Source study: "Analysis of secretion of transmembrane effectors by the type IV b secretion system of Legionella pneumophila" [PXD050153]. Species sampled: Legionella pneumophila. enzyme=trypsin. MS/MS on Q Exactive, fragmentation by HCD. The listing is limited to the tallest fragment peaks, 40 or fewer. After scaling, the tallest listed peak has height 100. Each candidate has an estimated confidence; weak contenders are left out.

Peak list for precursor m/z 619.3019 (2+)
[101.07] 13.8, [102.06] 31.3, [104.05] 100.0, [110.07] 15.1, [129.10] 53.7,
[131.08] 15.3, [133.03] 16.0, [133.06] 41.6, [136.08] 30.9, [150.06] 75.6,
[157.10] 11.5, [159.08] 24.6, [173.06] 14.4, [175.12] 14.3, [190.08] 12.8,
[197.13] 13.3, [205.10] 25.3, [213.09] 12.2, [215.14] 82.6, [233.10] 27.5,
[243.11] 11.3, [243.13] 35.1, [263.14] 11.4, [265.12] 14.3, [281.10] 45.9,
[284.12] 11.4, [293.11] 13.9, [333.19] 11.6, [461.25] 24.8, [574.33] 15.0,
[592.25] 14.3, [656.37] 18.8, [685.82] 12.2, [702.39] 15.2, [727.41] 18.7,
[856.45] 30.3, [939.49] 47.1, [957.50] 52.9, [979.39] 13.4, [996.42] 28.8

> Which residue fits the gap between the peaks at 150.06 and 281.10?
Delta = 131.04; match: methionine (M) (residue mass 131.04).

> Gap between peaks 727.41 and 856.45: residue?
Delta = 129.04; match: glutamate (E) (residue mass 129.04).

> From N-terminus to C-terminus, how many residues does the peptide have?
It contains 11 residues.

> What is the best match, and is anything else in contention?
#1 KLSQAQAETMM, probability 99%

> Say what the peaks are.
- 101.07: immonium Q
- 102.06: immonium E
- 104.05: immonium M
- 150.06: y1
- 205.10: TM-CO internal
- 233.10: TM internal
- 281.10: y2
- 656.37: b6
- 727.41: b7
- 856.45: b8
- 939.49: b9-H2O
- 957.50: b9
- 979.39: y9-NH3
- 996.42: y9

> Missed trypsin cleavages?
The sequence shows 1: after K1.